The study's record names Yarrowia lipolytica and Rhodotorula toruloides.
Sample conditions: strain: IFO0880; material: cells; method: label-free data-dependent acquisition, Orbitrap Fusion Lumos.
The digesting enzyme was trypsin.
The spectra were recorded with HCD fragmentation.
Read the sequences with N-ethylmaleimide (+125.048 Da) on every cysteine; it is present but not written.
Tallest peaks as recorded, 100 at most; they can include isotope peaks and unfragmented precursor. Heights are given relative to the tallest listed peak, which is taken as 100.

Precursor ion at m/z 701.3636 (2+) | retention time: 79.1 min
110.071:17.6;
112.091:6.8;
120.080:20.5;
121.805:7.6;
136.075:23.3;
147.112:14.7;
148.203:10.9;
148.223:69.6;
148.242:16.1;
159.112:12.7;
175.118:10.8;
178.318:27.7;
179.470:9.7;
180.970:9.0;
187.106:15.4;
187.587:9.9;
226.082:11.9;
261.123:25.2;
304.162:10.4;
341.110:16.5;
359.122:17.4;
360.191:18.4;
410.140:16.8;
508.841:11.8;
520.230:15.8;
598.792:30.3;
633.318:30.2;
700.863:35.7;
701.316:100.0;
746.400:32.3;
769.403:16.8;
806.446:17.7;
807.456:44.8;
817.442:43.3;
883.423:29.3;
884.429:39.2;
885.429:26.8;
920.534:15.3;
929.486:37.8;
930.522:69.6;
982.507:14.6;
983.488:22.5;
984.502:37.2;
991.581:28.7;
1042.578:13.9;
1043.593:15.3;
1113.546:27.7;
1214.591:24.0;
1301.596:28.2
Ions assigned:
* 175.118 = y1
* 304.162 = y2
* 520.230 = y4
* 633.318 = y5
* 746.400 = y6
* 817.442 = y7
* 930.522 = y8
* 1043.593 = y9
* 359.122 = b3
* 769.403 = b7
* 226.082 = b2-H2O
* 341.110 = b3-H2O
Top candidate: ENDILALLESER
Est. probability: 0.99
Runners-up: none found
Modifications: none
Formula: C59H100N16O23
Monoisotopic mass: 1400.7147 Da
Mass error: -1.5 ppm
Cleavages seen: 8 of 11
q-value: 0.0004
Order taken from the database: E1-D3, E9-S10